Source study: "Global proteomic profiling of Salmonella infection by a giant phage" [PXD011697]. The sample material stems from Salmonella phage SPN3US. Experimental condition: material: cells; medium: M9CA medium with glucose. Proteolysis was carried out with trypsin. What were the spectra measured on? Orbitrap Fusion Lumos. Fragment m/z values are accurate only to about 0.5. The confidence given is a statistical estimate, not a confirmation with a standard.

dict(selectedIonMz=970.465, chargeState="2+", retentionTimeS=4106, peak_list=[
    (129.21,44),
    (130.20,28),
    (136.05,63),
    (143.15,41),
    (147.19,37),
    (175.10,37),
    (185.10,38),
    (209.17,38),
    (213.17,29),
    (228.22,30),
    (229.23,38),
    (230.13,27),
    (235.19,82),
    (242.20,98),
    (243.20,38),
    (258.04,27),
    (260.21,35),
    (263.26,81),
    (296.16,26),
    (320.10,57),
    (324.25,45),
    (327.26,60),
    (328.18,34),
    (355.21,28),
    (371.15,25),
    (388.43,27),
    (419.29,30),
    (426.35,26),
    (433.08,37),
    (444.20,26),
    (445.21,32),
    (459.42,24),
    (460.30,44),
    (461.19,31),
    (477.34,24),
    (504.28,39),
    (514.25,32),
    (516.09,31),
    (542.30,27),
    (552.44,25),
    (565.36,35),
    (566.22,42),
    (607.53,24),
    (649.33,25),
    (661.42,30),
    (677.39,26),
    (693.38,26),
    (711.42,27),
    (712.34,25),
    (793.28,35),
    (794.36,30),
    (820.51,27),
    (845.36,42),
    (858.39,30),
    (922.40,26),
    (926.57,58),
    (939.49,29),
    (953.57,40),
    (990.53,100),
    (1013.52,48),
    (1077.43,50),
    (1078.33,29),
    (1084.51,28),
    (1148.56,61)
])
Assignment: LAGINNC(+57.02)YLEGEM(+15.99)AQIK
Conf.: 0.99
Mods: carbamidomethylation on C7 and oxidation on M13
Molecular formula: C82H134N22O28S2
Intensity explained: 21%
Cleavages seen: 8 of 16
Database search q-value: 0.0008
Order not shown by the fragments: L1-A2, N5-E10, G11-M13
Identified fragments: {"y1-18": 129.21, "Y immonium": 136.05, "y1": 147.19, "b2": 185.10, "b3": 242.20, "y2": 260.21, "b4": 355.21, "y3-17": 371.15, "y3": 388.43, "y4": 459.42, "b6-18": 565.36, "b10": 1148.56}